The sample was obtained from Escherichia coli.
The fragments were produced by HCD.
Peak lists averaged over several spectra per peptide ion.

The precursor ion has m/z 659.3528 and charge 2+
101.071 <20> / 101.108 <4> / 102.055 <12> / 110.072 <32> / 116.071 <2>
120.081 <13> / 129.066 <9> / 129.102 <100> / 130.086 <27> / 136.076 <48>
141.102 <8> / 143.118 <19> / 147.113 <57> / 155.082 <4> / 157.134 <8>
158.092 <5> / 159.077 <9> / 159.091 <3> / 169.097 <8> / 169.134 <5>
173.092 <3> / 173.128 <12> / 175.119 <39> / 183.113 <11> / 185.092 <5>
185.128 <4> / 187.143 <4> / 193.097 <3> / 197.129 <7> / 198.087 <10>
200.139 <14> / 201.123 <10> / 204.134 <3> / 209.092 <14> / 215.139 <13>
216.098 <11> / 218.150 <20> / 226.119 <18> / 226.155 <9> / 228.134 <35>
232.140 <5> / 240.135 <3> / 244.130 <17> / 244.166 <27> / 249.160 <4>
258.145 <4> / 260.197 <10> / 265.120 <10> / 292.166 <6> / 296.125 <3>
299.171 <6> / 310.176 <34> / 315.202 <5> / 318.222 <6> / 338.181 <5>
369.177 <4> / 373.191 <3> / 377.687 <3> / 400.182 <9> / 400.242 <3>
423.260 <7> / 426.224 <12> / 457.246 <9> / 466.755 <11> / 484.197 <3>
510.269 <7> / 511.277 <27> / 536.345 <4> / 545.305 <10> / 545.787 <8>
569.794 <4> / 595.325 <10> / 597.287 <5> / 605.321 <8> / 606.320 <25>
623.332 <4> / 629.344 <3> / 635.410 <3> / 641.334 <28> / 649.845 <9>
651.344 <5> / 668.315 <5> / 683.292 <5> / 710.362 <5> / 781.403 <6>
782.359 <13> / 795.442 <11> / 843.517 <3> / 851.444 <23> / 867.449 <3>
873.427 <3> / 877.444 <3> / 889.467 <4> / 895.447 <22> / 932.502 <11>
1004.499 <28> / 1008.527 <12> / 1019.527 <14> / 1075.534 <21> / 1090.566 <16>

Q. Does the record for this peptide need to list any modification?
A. Yes. Modification list: carbamidomethylation on C7.

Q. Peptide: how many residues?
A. The peptide is 12 residues long.

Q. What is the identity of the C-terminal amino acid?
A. Lysine [K].

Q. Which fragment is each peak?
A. 147.113: y1; 310.176: y2; 423.260: y3; 536.345: y4; 635.410: y5; 795.442: y6; 932.502: y7; 466.755: y7^2; 1019.527: y8; 510.269: y8^2; 1090.566: y9; 545.787: y9^2; 595.325: y10^2; 129.066: b2; 228.134: b3; 299.171: b4; 683.292: b7; 782.359: b8; 895.447: b9; 1008.527: b10; 129.102: y1-H2O; 130.086: y1-NH3; 292.166: y2-H2O; 877.444: b9-H2O; 101.071: a2; 200.139: a3; 867.449: a9; 240.135: internal-VAS-H2O; 258.145: internal-VAS; 373.191: internal-C(+57.02)VL; 484.197: internal-SHC(+57.02)V; 101.108: imm(K); 110.072: imm(H); 136.076: imm(Y)

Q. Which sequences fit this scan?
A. GAVASHC(+57.02)VLLYK (very high)

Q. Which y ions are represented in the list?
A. y1, y2, y3, y4, y5, y6, y7, y8, y9 and y10.

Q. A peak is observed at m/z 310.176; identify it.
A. Ion y2 is the peak at m/z 310.176: the last 2 residues (YK), charge 1+.

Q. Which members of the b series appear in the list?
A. b2, b3, b4, b7, b8, b9 and b10.